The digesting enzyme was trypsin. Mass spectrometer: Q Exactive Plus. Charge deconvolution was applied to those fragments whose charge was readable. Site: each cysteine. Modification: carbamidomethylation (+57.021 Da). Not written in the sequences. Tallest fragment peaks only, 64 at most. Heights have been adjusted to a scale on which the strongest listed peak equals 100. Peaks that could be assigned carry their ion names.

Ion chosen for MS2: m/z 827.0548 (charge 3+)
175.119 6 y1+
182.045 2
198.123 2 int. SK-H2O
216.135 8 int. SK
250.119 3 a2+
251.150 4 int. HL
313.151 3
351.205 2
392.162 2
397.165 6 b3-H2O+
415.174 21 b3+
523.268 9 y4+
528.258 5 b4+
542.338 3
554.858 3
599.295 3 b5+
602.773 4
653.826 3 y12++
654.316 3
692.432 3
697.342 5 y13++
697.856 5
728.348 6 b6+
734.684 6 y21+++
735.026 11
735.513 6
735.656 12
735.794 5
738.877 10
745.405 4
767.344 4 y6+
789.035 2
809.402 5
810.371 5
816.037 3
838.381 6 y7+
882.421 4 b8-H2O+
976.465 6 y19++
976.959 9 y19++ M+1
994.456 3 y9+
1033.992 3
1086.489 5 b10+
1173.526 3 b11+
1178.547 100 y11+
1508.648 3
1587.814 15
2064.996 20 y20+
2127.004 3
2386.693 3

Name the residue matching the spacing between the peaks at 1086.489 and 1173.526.
The gap is 87.037, which matches serine (S), residue mass 87.032.

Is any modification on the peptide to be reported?
No, nothing to report.

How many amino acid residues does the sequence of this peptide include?
It contains 23 residues.

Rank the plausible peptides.
NYHLAETAADSKPSGVAEDYANR (firm, 99%)